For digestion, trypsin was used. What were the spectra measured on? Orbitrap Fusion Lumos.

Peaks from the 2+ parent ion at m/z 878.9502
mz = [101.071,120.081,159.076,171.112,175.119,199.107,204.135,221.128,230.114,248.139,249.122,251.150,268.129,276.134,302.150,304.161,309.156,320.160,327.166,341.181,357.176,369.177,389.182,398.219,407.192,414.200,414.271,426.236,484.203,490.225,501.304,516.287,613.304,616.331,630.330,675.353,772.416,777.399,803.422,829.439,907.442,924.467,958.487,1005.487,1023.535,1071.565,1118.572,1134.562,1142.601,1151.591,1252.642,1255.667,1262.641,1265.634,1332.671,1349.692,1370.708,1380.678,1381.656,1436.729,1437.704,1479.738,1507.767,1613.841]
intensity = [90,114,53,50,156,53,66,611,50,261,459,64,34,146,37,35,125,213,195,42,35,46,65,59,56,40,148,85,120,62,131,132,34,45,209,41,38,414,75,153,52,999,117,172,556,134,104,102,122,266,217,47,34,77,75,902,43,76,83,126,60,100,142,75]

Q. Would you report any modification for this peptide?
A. Modifications to report: none.

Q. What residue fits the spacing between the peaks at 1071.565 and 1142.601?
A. For a gap of 71.036, the match is alanine (A), with residue mass 71.037.

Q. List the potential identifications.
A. EGSLDLALEGGVDSPIGK (0.99)

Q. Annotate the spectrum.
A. 159.076 (a2) | 204.135 (y2) | 369.177 (b4-H2O) | 414.271 (y4) | 484.203 (b5-H2O) | 501.304 (y5) | 616.331 (y6) | 772.416 (y8) | 777.399 (y16-NH3++) | 829.439 (y9) | 958.487 (y10) | 1071.565 (y11) | 1142.601 (y12) | 1255.667 (y13) | 1370.708 (y14)

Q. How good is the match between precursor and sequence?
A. Theory gives m/z 878.9518; the error is then -1.8 ppm.